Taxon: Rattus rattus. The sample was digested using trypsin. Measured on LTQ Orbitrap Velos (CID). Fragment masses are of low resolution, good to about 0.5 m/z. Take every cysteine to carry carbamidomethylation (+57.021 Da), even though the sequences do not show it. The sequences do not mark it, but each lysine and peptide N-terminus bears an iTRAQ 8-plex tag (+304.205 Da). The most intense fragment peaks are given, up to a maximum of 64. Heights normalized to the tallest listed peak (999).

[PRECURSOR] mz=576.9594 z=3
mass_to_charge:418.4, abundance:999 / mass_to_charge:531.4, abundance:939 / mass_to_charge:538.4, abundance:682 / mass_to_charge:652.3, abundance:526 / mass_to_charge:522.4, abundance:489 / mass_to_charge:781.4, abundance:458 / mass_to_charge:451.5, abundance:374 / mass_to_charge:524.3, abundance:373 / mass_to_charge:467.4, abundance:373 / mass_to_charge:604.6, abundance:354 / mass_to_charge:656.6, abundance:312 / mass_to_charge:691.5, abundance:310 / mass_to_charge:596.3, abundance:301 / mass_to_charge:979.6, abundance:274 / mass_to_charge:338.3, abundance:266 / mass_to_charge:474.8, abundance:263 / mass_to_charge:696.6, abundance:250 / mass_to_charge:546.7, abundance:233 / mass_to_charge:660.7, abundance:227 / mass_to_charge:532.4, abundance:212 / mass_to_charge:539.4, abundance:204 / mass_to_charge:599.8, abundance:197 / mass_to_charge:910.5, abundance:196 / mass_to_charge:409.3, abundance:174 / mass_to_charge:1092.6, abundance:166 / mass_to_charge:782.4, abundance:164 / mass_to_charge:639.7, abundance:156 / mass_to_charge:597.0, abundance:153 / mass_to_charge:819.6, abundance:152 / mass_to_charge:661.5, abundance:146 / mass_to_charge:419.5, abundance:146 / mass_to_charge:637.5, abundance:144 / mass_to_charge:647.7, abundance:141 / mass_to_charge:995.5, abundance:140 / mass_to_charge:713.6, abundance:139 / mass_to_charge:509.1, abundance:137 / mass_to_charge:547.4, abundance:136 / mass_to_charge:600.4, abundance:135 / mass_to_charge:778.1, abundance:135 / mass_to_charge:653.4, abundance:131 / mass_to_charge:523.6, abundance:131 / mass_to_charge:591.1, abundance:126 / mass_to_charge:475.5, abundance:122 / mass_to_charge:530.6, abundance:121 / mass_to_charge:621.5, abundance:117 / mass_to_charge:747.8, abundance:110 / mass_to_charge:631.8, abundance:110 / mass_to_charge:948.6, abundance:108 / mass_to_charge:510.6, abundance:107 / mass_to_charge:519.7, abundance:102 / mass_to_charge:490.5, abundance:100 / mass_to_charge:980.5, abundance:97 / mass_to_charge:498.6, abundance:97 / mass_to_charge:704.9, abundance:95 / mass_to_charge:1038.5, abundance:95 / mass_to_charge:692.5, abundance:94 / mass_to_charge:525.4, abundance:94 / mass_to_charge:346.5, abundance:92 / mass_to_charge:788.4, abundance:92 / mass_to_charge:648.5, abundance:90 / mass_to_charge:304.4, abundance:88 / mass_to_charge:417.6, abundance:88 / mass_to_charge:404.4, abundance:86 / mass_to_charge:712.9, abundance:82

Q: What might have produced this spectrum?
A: {"ILCQEEQDAYR": "90%"}

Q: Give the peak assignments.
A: 418.4 b1, 531.4 b2, 652.3 y5, 781.4 y6, 524.3 y4, 656.6 y10^2+, 691.5 b3, 338.3 y2, 474.8 b5^2+, 696.6 b9^2+, 532.4 b2 M+1, 599.8 y9^2+, 910.5 y7, 409.3 y3, 782.4 y6 M+1, 819.6 b4, 419.5 b1 M+1, 778.1 b10^2+, 653.4 y5 M+1, 948.6 b5, 519.7 y8^2+, 1038.5 y8, 692.5 b3 M+1, 525.4 y4 M+1

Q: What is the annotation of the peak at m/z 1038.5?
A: The m/z 1038.5 peak is y8, meaning the last 8 residues (QEEQDAYR), charge 1+.

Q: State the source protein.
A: Lys-63-specific deubiquitinase BRCC36 (Brcc3, B2RYM5, Rattus norvegicus), residues 213 to 223 (other genes whose proteins hold it: 1).

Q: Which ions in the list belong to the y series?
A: y2, y3, y4, y5, y6, y7, y8, y9 and y10.